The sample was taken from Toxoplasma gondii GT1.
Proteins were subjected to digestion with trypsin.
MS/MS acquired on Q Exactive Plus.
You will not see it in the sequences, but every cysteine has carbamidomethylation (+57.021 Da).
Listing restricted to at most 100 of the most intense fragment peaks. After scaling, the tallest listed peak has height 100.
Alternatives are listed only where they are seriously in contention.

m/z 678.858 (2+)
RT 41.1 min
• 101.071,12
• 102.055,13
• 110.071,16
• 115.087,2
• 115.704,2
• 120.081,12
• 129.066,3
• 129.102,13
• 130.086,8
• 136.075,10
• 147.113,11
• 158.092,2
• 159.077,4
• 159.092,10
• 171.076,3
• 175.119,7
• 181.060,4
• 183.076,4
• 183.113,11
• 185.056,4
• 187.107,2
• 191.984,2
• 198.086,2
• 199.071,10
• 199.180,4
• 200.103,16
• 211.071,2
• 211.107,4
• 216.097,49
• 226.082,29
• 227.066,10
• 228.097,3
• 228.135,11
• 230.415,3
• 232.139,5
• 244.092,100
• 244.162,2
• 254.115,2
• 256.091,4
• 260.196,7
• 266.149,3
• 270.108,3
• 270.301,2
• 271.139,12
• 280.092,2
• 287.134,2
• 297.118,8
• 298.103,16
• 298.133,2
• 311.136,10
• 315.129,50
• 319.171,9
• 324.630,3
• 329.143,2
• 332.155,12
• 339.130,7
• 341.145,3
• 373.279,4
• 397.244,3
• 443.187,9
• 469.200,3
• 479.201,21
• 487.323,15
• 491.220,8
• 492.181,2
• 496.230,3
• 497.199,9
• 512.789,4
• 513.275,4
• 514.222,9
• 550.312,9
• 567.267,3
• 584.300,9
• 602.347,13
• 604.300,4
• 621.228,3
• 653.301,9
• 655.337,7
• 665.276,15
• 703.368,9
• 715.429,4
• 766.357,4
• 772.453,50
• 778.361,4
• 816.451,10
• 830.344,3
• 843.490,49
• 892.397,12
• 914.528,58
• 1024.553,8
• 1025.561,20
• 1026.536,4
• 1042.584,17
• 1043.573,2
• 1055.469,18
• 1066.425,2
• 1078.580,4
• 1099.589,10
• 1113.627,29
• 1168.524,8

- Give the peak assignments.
  147.11 y1 +K; 260.20 y2 +L; 373.28 y3 +L; 487.32 y4 +N; 602.35 y5 +D; 715.43 y6 +L; 772.45 y7 +G; 843.49 y8 +A; 914.53 y9 +A; 1042.58 y10 +Q; 1113.63 y11 +A; 244.09 b2 +NE; 315.13 b3 +A; 443.19 b4 +Q; 514.22 b5 +A; 129.10 y1-H2O; 130.09 y1-NH3; 1025.56 y10-NH3; 512.79 y10-H2O^2; 226.08 b2-H2O; 227.07 b2-NH3; 297.12 b3-H2O; 298.10 b3-NH3; 497.20 b5-NH3; 216.10 a2; 287.13 a3; 129.07 internal-AG; 200.10 internal-AQ; 228.14 internal-NL; 271.14 internal-AQA; 311.14 internal-EAQ-H2O; 329.14 internal-EAQ; 101.07 immonium Q; 102.06 immonium E

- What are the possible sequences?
  NEAQAAGLDNLLK
P(correct): 99%
Runners-up: -

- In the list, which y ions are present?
  y1, y2, y3, y4, y5, y6, y7, y8, y9, y10 and y11.